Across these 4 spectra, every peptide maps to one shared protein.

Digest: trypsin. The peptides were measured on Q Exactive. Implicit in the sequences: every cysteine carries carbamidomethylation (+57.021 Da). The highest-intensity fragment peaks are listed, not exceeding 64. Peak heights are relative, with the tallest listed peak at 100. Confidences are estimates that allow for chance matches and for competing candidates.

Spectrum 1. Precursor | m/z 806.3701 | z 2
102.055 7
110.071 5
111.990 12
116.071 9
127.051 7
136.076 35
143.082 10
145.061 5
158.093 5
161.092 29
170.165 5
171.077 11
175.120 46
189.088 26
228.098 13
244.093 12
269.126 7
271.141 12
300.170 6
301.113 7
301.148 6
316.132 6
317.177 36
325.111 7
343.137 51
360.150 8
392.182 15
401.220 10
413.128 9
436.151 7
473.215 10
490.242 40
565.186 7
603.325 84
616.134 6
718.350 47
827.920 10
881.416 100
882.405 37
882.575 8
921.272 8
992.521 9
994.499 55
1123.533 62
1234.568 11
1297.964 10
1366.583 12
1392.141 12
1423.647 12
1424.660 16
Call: TSGNEEIYDIWER
Certainty: very high, 99%
Lower-ranked matches: nothing close
Assigned peaks:
* 102.055 = imm. E
* 127.051 = internal-SG-H2O
* 136.076 = imm. Y
* 145.061 = internal-SG
* 158.093 = y1-NH3
* 161.092 = a2
* 171.077 = b2-H2O
* 175.120 = y1
* 189.088 = b2
* 228.098 = b3-H2O
* 244.093 = internal-NE
* 300.170 = internal-IW
* 301.113 = internal-GNE
* 360.150 = b4
* 392.182 = internal-IYD
* 473.215 = y3-NH3
* 490.242 = y3
* 603.325 = y4
* 718.350 = y5
* 881.416 = y6
* 994.499 = y7
* 1123.533 = y8
* 1234.568 = y9-H2O
* 1423.647 = y11
* 1424.660 = y11 isotope

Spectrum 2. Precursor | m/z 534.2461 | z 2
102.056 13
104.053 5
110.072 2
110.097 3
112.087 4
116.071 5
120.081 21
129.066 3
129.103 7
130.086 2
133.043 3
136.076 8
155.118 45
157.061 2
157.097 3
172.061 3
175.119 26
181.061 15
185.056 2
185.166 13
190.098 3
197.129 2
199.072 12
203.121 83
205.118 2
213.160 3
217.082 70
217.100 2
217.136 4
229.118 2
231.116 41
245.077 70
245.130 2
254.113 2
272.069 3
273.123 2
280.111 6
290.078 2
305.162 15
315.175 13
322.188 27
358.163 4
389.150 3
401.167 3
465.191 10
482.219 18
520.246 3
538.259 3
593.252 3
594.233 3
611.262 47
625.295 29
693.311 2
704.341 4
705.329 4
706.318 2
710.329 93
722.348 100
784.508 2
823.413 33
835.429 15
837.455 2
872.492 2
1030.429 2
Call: DEIVECFR
Certainty: very high, 99%
Lower-ranked matches: nothing close
Assigned peaks:
* 102.056 = imm. E
* 112.087 = imm. R-NH3
* 120.081 = imm. F
* 133.043 = imm. C(cam)
* 175.119 = y1
* 185.166 = internal-IV-CO
* 213.160 = internal-IV
* 217.082 = a2
* 229.118 = internal-VE
* 245.077 = b2
* 272.069 = internal-EC-H2O
* 290.078 = internal-EC
* 305.162 = y2-NH3
* 322.188 = y2
* 358.163 = b3
* 389.150 = internal-VEC
* 465.191 = y3-NH3
* 482.219 = y3
* 593.252 = y4-H2O
* 594.233 = y4-NH3
* 611.262 = y4
* 710.329 = y5
* 823.413 = y6
Looks chimeric with: VMLPSSEFR, 2+, precursor 533.27. Ions: b2 231.116, y4 538.259, y5 625.295, y6 722.348, y7 835.429

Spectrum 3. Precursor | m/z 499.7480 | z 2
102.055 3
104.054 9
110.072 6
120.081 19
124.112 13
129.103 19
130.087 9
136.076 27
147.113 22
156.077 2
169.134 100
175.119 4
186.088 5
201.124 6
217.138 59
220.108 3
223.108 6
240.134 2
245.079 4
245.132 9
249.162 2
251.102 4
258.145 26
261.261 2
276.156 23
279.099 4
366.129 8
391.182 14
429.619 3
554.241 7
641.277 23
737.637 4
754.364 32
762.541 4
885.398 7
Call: LMLSYDEK
Certainty: very high, 99%
Lower-ranked matches: nothing close
Assigned peaks:
* 102.055 = imm. E
* 104.054 = imm. M
* 129.103 = y1-H2O
* 130.087 = y1-NH3
* 136.076 = imm. Y
* 147.113 = y1
* 201.124 = internal-LS
* 217.138 = a2
* 223.108 = internal-SY-CO
* 245.079 = internal-DE
* 245.132 = b2
* 251.102 = internal-SY
* 258.145 = y2-H2O
* 276.156 = y2
* 279.099 = internal-YD
* 366.129 = internal-SYD
* 391.182 = y3
* 554.241 = y4
* 641.277 = y5
* 754.364 = y6
* 885.398 = y7

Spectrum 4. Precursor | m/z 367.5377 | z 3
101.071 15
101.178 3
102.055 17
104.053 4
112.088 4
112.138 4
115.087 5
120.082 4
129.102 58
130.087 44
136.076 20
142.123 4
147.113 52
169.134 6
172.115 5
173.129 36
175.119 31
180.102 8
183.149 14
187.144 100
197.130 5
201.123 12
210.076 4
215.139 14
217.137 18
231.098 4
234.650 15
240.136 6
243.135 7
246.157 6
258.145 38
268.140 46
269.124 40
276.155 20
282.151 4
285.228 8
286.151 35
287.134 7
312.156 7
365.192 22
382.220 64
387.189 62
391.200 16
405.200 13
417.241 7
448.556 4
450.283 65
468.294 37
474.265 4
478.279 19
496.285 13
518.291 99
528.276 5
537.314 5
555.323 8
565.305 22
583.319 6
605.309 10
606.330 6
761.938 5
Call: ERPISLEEK
Certainty: very high, 99%
Lower-ranked matches: nothing close
Assigned peaks:
* 102.055 = a1
* 112.088 = imm. R-NH3
* 129.102 = y1-H2O
* 130.087 = y1-NH3
* 147.113 = y1
* 173.129 = internal-IS-CO
* 201.123 = internal-IS
* 215.139 = internal-LE-CO
* 240.136 = b4-NH3 2+
* 243.135 = internal-LE
* 258.145 = y2-H2O
* 268.140 = b2-H2O
* 269.124 = b2-NH3
* 276.155 = y2
* 286.151 = b2
* 365.192 = b3-H2O
* 387.189 = y3-H2O
* 405.200 = y3
* 468.294 = a4
* 478.279 = b4-H2O
* 496.285 = b4
* 518.291 = y4
* 555.323 = a5
* 565.305 = b5-H2O
* 583.319 = b5
* 605.309 = y5

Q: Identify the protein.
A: Transcription elongation factor GreA (greA, S5ZYJ4, Treponema pedis).

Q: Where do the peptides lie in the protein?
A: TSGNEEIYDIWER (117-129), LMLSYDEK (237-244), DEIVECFR (250-257), ERPISLEEK (433-441).

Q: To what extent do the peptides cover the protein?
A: Together they cover 38 out of 891 residues (4%).